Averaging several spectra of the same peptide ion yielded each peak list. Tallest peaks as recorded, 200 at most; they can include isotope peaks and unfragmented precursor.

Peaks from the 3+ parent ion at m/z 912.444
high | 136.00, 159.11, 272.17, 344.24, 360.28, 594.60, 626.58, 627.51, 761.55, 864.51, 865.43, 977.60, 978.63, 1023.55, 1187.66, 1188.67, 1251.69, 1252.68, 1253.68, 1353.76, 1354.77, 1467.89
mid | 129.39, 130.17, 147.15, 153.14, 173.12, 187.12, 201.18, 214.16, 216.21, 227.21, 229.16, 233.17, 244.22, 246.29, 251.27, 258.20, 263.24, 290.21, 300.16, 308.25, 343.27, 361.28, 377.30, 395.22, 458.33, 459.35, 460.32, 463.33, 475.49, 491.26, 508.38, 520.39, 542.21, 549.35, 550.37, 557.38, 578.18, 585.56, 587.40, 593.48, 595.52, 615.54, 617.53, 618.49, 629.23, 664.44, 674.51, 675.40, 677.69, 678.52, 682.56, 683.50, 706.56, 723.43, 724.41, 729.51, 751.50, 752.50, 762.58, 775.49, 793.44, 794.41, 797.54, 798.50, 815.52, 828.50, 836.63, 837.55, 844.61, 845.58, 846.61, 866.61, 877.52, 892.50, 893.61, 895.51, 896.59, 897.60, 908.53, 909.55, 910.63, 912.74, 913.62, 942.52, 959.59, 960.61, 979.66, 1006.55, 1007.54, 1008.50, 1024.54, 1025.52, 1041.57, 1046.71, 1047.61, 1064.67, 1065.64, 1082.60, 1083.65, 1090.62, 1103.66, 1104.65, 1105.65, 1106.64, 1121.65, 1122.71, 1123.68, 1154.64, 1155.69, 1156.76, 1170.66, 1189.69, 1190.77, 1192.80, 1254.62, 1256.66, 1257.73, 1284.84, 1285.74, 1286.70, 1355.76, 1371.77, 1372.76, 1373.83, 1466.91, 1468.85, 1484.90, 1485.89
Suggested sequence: DGVWVGHLLSGYSLPMDM[Oxidation]SSQVNVK
Confidence: 0.55
Close rivals: DGVWVGHLLSGYSLPM[Oxidation]DMSSQVNVK 0.45
The site of the modification is ambiguous.
Fragment assignments (first sequence): 147.15 [y1]; 246.29 [y2]; 360.28 [y3]; 459.35 [y4]; 587.40 [y5]; 674.51 [y6]; 761.55 [y7]; 908.53 [y8]; 1023.55 [y9]; 1154.64 [y10]; 1251.69 [y11]; 626.58 [y11^2]; 173.12 [b2]; 272.17 [b3]; 458.33 [b4]; 557.38 [b5]; 751.50 [b7]; 864.51 [b8]; 977.60 [b9]; 1064.67 [b10]; 1121.65 [b11]; 1284.84 [b12]; 1371.77 [b13]; 1484.90 [b14]; 343.27 [y3-17]; 1006.55 [y9-17]; 959.59 [b9-18]; 1103.66 [b11-18]; 1353.76 [b13-18]; 244.22 [a3]; 723.43 [a7]; 136.00 [immonium Y]; 159.11 [immonium W]; 361.28 [y3+i]; 460.32 [y4+i]; 752.50 [b7+i]; 762.58 [y7+i]; 960.61 [b9-18+i]; 978.63 [b9+i]; 1007.54 [y9-17+i]; 1024.54 [y9+i]; 1122.71 [b11+i]; 1155.69 [y10+i]

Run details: Species sampled: Zea mays. These are HCD spectra. Low-resolution MS/MS; allow 0.5 m/z on fragment masses.